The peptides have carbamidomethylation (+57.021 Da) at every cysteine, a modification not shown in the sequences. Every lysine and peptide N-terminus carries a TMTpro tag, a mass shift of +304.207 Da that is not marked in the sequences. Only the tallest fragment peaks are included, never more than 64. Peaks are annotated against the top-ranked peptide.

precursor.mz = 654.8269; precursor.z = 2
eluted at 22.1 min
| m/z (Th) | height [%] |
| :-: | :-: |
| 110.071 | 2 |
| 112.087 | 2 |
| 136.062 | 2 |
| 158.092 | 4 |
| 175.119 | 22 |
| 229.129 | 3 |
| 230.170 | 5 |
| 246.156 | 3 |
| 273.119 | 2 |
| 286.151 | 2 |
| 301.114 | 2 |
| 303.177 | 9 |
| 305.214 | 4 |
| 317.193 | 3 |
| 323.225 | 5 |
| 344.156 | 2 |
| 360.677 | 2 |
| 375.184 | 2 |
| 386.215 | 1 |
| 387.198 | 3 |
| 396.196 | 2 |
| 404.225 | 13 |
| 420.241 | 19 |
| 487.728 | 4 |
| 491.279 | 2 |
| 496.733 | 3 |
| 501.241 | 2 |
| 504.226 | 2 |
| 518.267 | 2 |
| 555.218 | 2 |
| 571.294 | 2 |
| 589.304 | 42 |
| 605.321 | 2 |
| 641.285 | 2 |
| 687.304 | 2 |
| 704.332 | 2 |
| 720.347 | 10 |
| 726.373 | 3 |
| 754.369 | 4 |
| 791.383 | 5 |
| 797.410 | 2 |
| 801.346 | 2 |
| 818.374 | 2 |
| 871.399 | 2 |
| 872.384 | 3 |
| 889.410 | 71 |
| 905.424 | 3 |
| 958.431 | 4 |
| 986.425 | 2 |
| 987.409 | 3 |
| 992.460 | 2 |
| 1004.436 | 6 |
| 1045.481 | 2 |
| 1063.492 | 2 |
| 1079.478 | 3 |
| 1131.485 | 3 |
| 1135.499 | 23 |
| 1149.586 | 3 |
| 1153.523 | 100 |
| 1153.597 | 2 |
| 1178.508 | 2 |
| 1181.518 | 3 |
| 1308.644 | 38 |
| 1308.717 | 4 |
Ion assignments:
112.09 → imm R-NH3
158.09 → y1-NH3+
175.12 → y1+
229.13 → y2-NH3+
246.16 → y2+
273.12 → internal ANS
286.15 → y6-H2O++
301.11 → internal AND
305.21 → intact tag
317.19 → y3+
344.16 → y7-NH3++
386.22 → y4-H2O+
387.20 → y4-NH3+
404.23 → y4+
420.24 → b1+
491.28 → b2+
501.24 → y5-NH3+
518.27 → y5+
571.29 → y6-H2O+
589.30 → y6+
605.32 → b3+
687.30 → y7-NH3+
704.33 → y7+
720.35 → b4+
791.38 → b5+
801.35 → y8-NH3+
818.37 → y8+
871.40 → y9-H2O+
872.38 → y9-NH3+
889.41 → y9+
905.42 → b6+
992.46 → b7+
1045.48 → b8-H2O+
1063.49 → b8+
1308.64 → precursor+
Top candidate: N[Deamidated]ANDANSAAR
How sure: near certain
Also possible: -
Chemical formula: C45[13C]7H86N16[15N]2O21
Precursor error: +0.2 ppm
Matched intensity: 57%
Bonds covered: 9 of 9
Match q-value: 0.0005
Protein match: Dual E2 ubiquitin-conjugating enzyme/E3 ubiquitin-protein ligase BIRC6 (Birc6, O88738)
Residues: 4590-4599
Taxon: Mus musculus
Measured neutral mass: 1307.639 Da

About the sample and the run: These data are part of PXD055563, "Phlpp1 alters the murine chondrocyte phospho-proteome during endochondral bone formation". The analysed material came from Mus musculus. Experimental condition: material: chondrocytes; extract: total protein (unenriched); fraction: 06. Digested with trypsin. Mass spectrometer: Orbitrap Fusion Lumos.